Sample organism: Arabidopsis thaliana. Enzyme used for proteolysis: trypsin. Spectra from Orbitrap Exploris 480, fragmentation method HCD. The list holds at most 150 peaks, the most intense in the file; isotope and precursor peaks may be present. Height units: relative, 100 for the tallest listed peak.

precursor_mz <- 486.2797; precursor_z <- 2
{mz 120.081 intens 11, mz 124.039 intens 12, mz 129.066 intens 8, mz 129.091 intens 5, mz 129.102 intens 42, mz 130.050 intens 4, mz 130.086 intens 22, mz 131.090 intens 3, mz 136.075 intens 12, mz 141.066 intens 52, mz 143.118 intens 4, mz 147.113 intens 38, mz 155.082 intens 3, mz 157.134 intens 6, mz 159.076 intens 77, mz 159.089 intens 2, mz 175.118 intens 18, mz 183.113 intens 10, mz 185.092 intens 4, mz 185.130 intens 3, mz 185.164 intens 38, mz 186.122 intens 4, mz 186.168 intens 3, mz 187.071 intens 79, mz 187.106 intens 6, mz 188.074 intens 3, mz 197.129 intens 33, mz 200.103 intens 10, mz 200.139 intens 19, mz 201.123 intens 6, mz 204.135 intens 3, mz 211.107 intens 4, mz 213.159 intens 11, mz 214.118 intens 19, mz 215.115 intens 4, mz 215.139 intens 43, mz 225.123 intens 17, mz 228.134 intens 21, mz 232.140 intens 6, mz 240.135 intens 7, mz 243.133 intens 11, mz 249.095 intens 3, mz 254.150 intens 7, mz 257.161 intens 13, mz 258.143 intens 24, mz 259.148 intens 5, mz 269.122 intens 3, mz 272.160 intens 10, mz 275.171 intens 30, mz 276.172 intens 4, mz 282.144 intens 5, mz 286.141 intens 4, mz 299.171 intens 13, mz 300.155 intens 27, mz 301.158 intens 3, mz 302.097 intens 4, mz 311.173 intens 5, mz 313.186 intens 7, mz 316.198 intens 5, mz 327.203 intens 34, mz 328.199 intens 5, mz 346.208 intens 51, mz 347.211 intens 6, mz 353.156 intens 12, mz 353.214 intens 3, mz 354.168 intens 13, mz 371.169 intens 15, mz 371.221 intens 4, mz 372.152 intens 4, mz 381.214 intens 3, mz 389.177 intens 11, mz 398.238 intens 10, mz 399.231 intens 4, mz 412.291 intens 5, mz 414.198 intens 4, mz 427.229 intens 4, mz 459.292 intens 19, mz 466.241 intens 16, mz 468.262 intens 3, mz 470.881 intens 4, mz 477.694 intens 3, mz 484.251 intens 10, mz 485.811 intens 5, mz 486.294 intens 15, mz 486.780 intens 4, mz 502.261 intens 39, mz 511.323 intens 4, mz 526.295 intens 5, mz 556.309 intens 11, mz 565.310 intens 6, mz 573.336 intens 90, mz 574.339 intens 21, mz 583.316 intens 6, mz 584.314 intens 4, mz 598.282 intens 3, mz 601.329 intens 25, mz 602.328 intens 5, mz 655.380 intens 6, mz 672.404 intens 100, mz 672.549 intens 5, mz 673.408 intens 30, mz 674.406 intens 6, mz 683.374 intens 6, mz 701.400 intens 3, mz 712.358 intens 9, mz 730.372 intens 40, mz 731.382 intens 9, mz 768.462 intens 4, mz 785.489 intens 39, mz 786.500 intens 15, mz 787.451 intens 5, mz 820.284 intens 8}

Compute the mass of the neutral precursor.
The expression (m/z − 1.00728) × 2 evaluates to 970.545 Da.

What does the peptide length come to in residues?
9 residues long.

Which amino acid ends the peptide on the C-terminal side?
Residue: lysine (K).

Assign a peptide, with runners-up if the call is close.
GEIVNIAQK - very high, 99%

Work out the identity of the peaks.
129.102 y1-H2O, 130.086 y1-NH3, 131.090 y1-NH3 iso1, 147.113 y1, 157.134 IA-CO internal, 159.076 a2, 185.130 IA internal, 185.164 IV-CO internal, 186.122 VN-CO internal, 186.168 IV-CO internal iso1, 187.071 b2, 188.074 b2 iso1, 200.103 AQ internal, 200.139 NI-CO internal, 213.159 IV internal, 214.118 VN internal, 215.139 EI-CO internal, 225.123 EI-H2O internal, 228.134 NI internal, 243.133 EI internal, 257.161 y2-H2O, 258.143 y2-NH3, 259.148 y2-NH3 iso1, 272.160 a3, 275.171 y2, 276.172 y2 iso1, 282.144 b3-H2O, 299.171 NIA internal, 300.155 b3, 301.158 b3 iso1, 313.186 IAQ internal, 327.203 IVN internal, 328.199 y3-H2O, 346.208 y3, 347.211 y3 iso1, 381.214 b4-H2O, 398.238 VNIA internal, 427.229 NIAQ internal, 459.292 y4, 556.309 y5-NH3, 573.336 y5, 574.339 y5 iso1, 655.380 y6-NH3, 672.404 y6, 673.408 y6 iso1, 674.406 y6 iso2, 768.462 y7-NH3, 785.489 y7, 786.500 y7 iso1

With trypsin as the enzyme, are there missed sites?
It has none.

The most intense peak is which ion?
Peak at m/z 672.404, assigned y6: the last 6 residues (VNIAQK), charge 1+.